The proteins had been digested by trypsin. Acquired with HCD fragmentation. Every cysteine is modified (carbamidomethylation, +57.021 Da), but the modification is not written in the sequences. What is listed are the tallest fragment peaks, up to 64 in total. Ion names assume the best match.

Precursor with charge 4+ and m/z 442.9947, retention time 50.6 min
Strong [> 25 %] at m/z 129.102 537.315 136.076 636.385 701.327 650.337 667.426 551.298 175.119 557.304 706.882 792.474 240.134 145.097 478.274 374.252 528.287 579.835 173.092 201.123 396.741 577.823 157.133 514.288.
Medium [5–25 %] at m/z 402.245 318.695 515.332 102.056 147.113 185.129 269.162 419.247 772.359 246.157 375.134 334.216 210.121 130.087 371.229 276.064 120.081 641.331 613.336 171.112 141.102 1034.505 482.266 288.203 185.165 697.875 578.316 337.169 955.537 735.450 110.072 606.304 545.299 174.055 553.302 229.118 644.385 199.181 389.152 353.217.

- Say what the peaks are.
  175.119 y1 +R | 246.157 y2 +A | 374.252 y3 +K | 537.315 y4 +Y | 269.162 y4^2+ | 636.385 y5 +V | 318.695 y5^2+ | 735.450 y6 +V | 792.474 y7 +G | 396.741 y7^2+ | 955.537 y8 +Y | 478.274 y8^2+ | 557.304 y10^2+ +GT | 650.337 y12^2+ +GE | 706.882 y13^2+ +I | 514.288 y14^3+ +K | 229.118 b2 +VE | 641.331 y12-18^2+ | 697.875 y13-18^2+ | 201.123 a2 | 171.112 int IG | 353.217 int EKI-18 | 371.229 int EKI | 102.056 immonium E | 136.076 immonium Y

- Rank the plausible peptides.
  VEKIGEGTYGVVYKAR
ID confidence: 0.99
Next best: none

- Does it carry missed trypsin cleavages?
  2 found, after K3 and K14.